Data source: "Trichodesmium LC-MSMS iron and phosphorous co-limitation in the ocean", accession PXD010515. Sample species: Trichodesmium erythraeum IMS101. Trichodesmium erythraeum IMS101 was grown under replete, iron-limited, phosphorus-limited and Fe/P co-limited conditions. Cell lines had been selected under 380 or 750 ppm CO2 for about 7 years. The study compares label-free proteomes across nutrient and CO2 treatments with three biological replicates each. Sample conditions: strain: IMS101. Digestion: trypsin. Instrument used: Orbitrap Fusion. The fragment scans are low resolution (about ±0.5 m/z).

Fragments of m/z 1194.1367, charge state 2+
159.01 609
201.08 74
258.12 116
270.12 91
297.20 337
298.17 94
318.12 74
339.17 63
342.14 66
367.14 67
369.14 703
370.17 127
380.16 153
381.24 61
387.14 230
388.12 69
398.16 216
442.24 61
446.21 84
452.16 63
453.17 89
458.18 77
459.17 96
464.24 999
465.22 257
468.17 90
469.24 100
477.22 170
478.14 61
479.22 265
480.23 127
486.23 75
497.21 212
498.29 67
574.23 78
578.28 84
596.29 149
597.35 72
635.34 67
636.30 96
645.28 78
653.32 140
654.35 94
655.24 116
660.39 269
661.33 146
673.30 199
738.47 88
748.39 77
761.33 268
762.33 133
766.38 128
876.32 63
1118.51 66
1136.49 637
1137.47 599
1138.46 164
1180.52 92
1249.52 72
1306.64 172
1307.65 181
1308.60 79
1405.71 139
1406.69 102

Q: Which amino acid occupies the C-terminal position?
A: Lysine, K.

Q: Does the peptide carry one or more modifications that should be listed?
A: Nope.

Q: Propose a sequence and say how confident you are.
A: VTWVPAQTVVGIPYDTPVPGYK
Probability: 99%

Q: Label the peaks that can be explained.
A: y4 = 464.24, b3-H2O = 369.14, y10 = 1136.49, imm W = 159.01, y6 = 660.39, y7 = 761.33, y4 isotope = 465.22, b3 = 387.14, y12 = 1306.64, y6 isotope = 661.33, y13 = 1405.71, y7 isotope = 762.33, b3-H2O isotope = 370.17, y13 isotope = 1406.69, b4-NH3 = 469.24, b6-H2O = 636.30, b6 = 654.35, b4-H2O = 468.17, y4-H2O = 446.21, a4 = 458.18, b4 = 486.23, b2 = 201.08, y11 = 1249.52, b3 isotope = 388.12, y3 = 367.14, y10-H2O = 1118.51, y8 = 876.32

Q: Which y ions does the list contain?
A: y3, y4, y6, y7, y8, y10, y11, y12 and y13.

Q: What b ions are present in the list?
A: b2, b3, b4 and b6.

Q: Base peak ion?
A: You are looking at y4 at m/z 464.24, which corresponds to the last 4 residues (PGYK), charge 1+.